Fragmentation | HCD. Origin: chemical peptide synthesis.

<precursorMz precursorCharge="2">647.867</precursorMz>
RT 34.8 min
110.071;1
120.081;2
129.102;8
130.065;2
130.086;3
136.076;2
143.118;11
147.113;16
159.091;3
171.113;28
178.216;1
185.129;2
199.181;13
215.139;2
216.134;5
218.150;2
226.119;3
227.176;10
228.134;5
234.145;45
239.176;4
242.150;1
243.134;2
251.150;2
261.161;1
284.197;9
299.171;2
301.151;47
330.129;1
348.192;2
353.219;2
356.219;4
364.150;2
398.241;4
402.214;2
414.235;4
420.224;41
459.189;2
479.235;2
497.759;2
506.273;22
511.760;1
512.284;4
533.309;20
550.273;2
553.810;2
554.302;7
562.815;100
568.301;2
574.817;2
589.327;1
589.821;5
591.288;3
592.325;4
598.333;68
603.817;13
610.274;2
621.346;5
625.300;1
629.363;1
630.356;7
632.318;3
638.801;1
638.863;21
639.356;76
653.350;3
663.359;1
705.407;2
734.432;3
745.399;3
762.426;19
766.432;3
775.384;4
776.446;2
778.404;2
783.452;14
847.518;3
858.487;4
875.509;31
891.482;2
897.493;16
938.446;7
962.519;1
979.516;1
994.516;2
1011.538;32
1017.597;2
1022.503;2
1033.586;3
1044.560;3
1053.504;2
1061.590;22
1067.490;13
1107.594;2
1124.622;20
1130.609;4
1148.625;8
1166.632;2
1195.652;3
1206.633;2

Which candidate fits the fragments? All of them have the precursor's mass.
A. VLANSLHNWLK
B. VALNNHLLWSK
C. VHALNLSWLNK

Answer: B

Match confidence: 99%
What each peak is: 147.11 y1, 234.15 y2, 420.22 y3, 533.31 y4, 783.45 y6, 897.49 y7, 1011.54 y8, 506.27 y8^2+, 1124.62 y9, 562.82 y9^2+, 1195.65 y10, 598.33 y10^2+, 171.11 b2, 284.20 b3, 398.24 b4, 512.28 b5, 762.43 b7, 875.51 b8, 1061.59 b9, 1148.63 b10, 574.82 b10^2+, 129.10 y1-H2O, 130.09 y1-NH3, 216.13 y2-H2O, 402.21 y3-H2O, 629.36 y5-NH3, 766.43 y6-NH3, 994.52 y8-NH3, 497.76 y8-NH3^2+, 1107.59 y9-NH3, 553.81 y9-H2O^2+, 554.30 y9-NH3^2+, 589.33 y10-H2O^2+, 589.82 y10-NH3^2+, 632.32 b6-NH3, 745.40 b7-NH3, 858.49 b8-NH3, 1044.56 b9-NH3, 1130.61 b10-H2O, 143.12 a2, 734.43 a7, 847.52 a8, 638.86 parent-H2O^2+, 639.36 parent-NH3^2+, 185.13 internal-AL, 199.18 internal-LL-CO, 227.18 internal-LL, 228.13 internal-LN, 251.15 internal-HL, 299.17 internal-ALN, 479.24 internal-LNNH, 110.07 imm(H), 159.09 imm(W)